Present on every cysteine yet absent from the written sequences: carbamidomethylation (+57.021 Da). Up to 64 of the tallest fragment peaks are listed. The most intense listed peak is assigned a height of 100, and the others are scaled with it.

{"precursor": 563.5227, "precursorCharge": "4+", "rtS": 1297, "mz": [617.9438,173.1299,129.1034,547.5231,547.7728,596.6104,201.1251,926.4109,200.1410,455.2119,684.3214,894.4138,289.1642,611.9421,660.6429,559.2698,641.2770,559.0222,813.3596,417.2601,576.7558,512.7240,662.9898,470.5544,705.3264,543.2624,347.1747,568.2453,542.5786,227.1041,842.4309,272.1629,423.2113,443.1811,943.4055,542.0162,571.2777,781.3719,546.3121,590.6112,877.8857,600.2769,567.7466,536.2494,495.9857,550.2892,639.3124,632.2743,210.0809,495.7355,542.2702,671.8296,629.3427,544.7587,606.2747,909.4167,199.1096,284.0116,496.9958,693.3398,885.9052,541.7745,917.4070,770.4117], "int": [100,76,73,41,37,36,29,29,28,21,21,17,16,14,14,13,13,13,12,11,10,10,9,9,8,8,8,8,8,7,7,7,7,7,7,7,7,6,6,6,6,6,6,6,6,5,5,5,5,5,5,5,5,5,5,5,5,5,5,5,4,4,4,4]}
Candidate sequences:
1) SLAKPETDKEQDSEM(ox)EKGGR (0.99)
Modified residues: oxidation on M15
Theoretical neutral mass: 2250.0434 Da
Precursor error: +8.1 ppm
Source protein: Nuclear autoantigenic sperm protein (NASP, P49321)
Organism: Homo sapiens
Measured neutral mass: 2250.062 Da
Ion assignments: 173.1299 [a_2], 199.1096 [int(PE-CO)], 200.1410 [int(AK)], 201.1251 [b_2], 227.1041 [int(PE)], 272.1629 [b_3], 289.1642 [y_3], 347.1747 [y_6²⁺], 417.2601 [y_4], 423.2113 [y_8-CH4SO²⁺], 443.1811 [int(PETD)], 455.2119 [y_8²⁺], 470.5544 [y_12³⁺], 495.7355 [y_17⁴⁺], 495.9857 [y_17⁴⁺ M+1], 512.7240 [y_9²⁺], 541.7745 [b_10-NH3²⁺], 542.5786 [y_14³⁺], 544.7587 [y_10-CH4SO²⁺], 547.5231 [precursor-CH4SO⁴⁺], 547.7728 [precursor-CH4SO⁴⁺ M+1], 550.2892 [b_10²⁺], 559.0222 [precursor-H2O⁴⁺], 559.2698 [precursor-NH3⁴⁺], 567.7466 [y_10-H2O²⁺], 568.2453 [y_10-NH3²⁺], 571.2777 [int(PETDK)], 576.7558 [y_10²⁺], 617.9438 [y_16³⁺], 629.3427 [y_6-CH4SO], 632.2743 [y_11-H2O²⁺], 641.2770 [y_11²⁺], 660.6429 [y_17³⁺], 671.8296 [b_12²⁺], 684.3214 [y_18³⁺], 693.3398 [y_6], 705.3264 [y_12²⁺], 813.3596 [y_14²⁺], 842.4309 [b_8], 877.8857 [y_15²⁺], 894.4138 [y_16-CH4SO²⁺], 909.4167 [y_8], 917.4070 [y_16-H2O²⁺], 926.4109 [y_16²⁺]

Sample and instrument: The biological source of the sample is Homo sapiens. Peptides were generated by digestion with trypsin. Fragmentation used: HCD.